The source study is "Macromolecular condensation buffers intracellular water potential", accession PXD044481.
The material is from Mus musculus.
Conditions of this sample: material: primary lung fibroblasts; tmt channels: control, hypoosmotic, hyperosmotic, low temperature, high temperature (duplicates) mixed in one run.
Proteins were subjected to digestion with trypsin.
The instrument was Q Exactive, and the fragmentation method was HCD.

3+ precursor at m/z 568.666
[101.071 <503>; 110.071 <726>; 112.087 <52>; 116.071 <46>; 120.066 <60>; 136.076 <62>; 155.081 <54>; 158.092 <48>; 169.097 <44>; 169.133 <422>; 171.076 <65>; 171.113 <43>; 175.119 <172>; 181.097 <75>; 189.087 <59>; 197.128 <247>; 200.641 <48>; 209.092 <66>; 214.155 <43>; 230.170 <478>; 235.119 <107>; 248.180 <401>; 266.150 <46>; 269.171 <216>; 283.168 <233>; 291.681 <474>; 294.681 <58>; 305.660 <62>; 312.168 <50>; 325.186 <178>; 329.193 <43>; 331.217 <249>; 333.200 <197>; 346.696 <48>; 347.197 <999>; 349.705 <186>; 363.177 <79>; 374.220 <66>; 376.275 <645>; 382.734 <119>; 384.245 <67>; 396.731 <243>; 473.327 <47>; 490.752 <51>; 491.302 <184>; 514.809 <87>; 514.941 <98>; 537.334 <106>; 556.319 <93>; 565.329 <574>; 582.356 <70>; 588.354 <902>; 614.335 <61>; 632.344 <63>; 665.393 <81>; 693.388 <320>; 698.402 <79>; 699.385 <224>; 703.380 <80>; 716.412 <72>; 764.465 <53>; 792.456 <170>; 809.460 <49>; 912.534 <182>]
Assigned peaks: 376.275 (y1), 491.302 (y2), 588.354 (y3), 294.681 (y3^2), 716.412 (y4), 912.534 (y6), 331.217 (b1), 565.329 (b3), 283.168 (b3^2), 693.388 (b4), 347.197 (b4^2), 792.456 (b5), 396.731 (b5^2), 698.402 (y4-H2O), 699.385 (y4-NH3), 349.705 (y4-H2O^2), 537.334 (a3), 665.393 (a4), 764.465 (a5), 169.133 (int VP-CO), 197.128 (int VP), 235.119 (int PH), 325.186 (int QVP), 363.177 (int PHQ), 101.071 (Imm-Q), 110.071 (Imm-H), 230.170 (cleaved tag)
ID: [TMT6plex]-TPHQVPVQPDK[TMT6plex] [99%]
Mods: a TMT 6/10/11-plex tag on the N-terminus and a TMT 6/10/11-plex tag on K11
Molecular formula: C71[13C]8H128N18[15N]2O21
Bond coverage: 8 of 10
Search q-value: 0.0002
Stretches of unproven order: P2-H3, P6-V7